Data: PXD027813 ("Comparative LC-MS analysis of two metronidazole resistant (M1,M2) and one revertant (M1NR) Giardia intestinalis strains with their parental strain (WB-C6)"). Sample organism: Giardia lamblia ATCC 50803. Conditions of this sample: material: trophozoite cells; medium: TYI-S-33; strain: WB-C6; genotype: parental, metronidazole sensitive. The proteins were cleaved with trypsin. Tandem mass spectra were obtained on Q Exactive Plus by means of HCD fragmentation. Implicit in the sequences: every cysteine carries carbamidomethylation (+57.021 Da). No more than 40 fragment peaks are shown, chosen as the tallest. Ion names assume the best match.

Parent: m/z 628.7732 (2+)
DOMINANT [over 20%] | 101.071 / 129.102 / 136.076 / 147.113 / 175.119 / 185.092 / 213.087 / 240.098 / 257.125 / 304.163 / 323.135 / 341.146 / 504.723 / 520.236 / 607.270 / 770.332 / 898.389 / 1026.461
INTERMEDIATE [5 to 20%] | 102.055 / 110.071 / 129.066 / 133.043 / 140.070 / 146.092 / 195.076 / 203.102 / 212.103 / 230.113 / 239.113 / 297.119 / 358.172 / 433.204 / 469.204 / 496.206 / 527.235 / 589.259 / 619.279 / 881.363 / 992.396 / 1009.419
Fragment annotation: 175.119: y1 +R, 304.163: y2 +E, 433.204: y3 +E, 520.236: y4 +S, 607.270: y5 +S, 770.332: y6 +Y, 898.389: y7 +Q, 589.259: y5-H2O, 881.363: y7-NH3, 1009.419: y8-NH3, 504.723: y8-H2O²⁺, 213.087: b2-H2O, 341.146: b3-H2O, 469.204: b4-H2O, 102.055: a1, 203.102: a2, 212.103: int. TQ-H2O, 230.113: int. TQ, 257.125: int. QQ, 358.172: int. TQQ, 101.071: Q immonium, 136.076: Y immonium
Best candidate: ETQQYSSEER
Estimated confidence: confident
Chemical formula: C50H77N15O23
Calculated mass: 1255.5317 Da
Precursor mass error: +0.1 ppm
Bond coverage: 7 of 9
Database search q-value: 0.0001